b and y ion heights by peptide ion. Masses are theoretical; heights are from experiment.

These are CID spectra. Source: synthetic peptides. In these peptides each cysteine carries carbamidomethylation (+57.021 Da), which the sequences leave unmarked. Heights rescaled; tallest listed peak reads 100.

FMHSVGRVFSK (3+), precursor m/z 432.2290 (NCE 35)
147.113 1 y1
191.110 1 y3 2+
234.145 1 y2
252.107 3 b4 2+
279.116 7 b2
330.152 1 b6 2+
347.206 2 y6 2+
381.213 1 y3
396.740 2 y7 2+
408.203 2 b7 2+
416.175 8 b3
440.256 14 y8 2+
457.737 1 b8 2+
480.282 2 y4
503.207 1 b4
508.785 100 y9 2+
531.271 3 b9 2+
574.306 19 y10 2+
574.787 19 b10 2+
602.276 1 b5
636.383 1 y5
659.297 1 b6
693.404 1 y6
792.473 1 y7
815.398 1 b7
879.505 1 y8
914.466 1 b8
1016.564 1 y9

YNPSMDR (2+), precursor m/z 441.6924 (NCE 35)
175.119 1 y1
278.114 55 b2
290.146 1 y2
303.139 14 y5 2+
360.161 1 y6 2+
375.166 1 b3
421.186 1 y3
462.198 1 b4
508.218 2 y4
593.239 1 b5
605.271 100 y5
708.266 1 b6
719.314 1 y6

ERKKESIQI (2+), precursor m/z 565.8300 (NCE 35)
260.160 5 y2
286.151 2 b2
336.195 1 b5 2+
359.211 1 y6 2+
373.245 1 y3
414.246 4 b3
423.258 1 y7 2+
436.253 7 b7 2+
460.277 3 y4
500.283 100 b8 2+
501.309 32 y8 2+
542.341 14 b4
589.319 1 y5
671.383 7 b5
717.414 4 y6
758.416 3 b6
845.509 3 y7
871.500 21 b7
999.558 1 b8
1001.610 1 y8

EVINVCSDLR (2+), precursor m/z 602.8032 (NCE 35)
175.119 1 y1
229.118 9 b2
288.203 13 y2
325.650 1 y5 2+
342.202 5 b3
375.184 1 y6 2+
403.230 5 y3
432.206 8 y7 2+
456.245 5 b4
488.748 35 y8 2+
490.262 22 y4
538.282 20 y9 2+
555.314 16 b5
650.293 100 y5
715.344 3 b6
749.361 26 y6
802.376 1 b7
863.404 42 y7
917.403 7 b8
976.488 19 y8
1030.487 2 b9
1075.556 1 y9

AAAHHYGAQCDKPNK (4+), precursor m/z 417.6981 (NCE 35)
143.081 3 b2
147.113 1 y1
162.773 1 y4 3+
163.417 1 b5 3+
176.092 1 b4 2+
201.115 1 y5 3+
214.119 1 b3
217.771 1 b6 3+
243.655 1 y4 2+
244.622 1 b5 2+
260.458 1 b8 3+
261.156 1 y2
297.145 1 y7 3+
301.169 1 y5 2+
303.144 1 b9 3+
326.154 2 b6 2+
339.831 1 y9 3+
351.178 1 b4
354.664 1 b7 2+
356.487 1 b10 3+
358.208 2 y3
381.184 1 y6 2+
390.183 2 b8 2+
394.185 7 y10 3+
437.528 1 b12 3+
439.872 4 y11 3+
445.213 1 y7 2+
454.212 2 b9 2+
480.732 2 y8 2+
488.236 3 b5
507.893 1 b14 3+
509.237 100 y13 3+
509.243 100 y9 2+
590.774 6 y10 2+
591.741 4 b11 2+
601.330 1 y5
651.300 1 b6
655.788 1 b12 2+
659.304 13 y11 2+
704.315 1 b13 2+
708.321 1 b7
727.833 1 y12 2+
761.336 1 b14 2+
761.361 1 y6
763.352 1 y13 2+
779.358 1 b8
889.420 1 y7
907.417 1 b9
960.457 1 y8
1017.478 1 y9
1180.542 1 y10
1182.474 1 b11

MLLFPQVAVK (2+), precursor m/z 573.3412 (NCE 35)
245.132 36 b2
246.181 5 y2
317.218 5 y3
321.203 3 y6 2+
358.216 35 b3
394.737 1 y7 2+
416.287 2 y4
451.279 7 y8 2+
505.284 37 b4
507.821 5 y9 2+
544.345 3 y5
602.337 1 b5
641.398 100 y6
730.396 2 b6
788.466 73 y7
829.464 6 b7
900.501 6 b8
901.551 95 y8
999.570 14 b9
1014.635 5 y9

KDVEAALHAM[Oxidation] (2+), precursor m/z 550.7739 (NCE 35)
166.053 19 y1
237.090 25 y2
244.129 16 b2
272.142 2 b5 2+
315.157 5 y6 2+
343.198 15 b3
364.203 3 b7 2+
374.149 34 y3
429.213 6 y8 2+
432.732 63 b8 2+
468.251 61 b9 2+
472.240 16 b4
487.233 51 y4
543.277 17 b5
558.270 23 y5
614.314 25 b6
629.308 57 y6
727.398 42 b7
758.350 46 y7
857.419 54 y8
864.457 46 b8
935.495 33 b9
972.445 100 y9

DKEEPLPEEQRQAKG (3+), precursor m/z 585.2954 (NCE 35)
187.090 1 b3 2+
202.119 1 y4 2+
204.134 2 y2
244.129 9 b2
251.611 1 b4 2+
275.171 1 y3
280.169 1 y5 2+
300.137 1 b5 2+
344.198 8 y6 2+
373.172 12 b3
403.230 1 y4
405.206 1 b7 2+
408.720 10 y7 2+
473.241 1 y8 2+
502.214 15 b4
534.248 1 b9 2+
559.331 6 y5
578.309 1 y10 2+
598.278 1 b10 2+
599.267 3 b5
626.836 93 y11 2+
676.328 2 b11 2+
687.390 6 y6
691.357 33 y12 2+
712.351 15 b6
740.357 5 b12 2+
755.878 100 y13 2+
775.876 12 b13 2+
809.404 1 b7
816.432 5 y7
938.447 3 b8
945.475 2 y8
1042.528 16 y9
1067.489 3 b9
1155.612 1 y10
1195.548 1 b10
1252.664 1 y11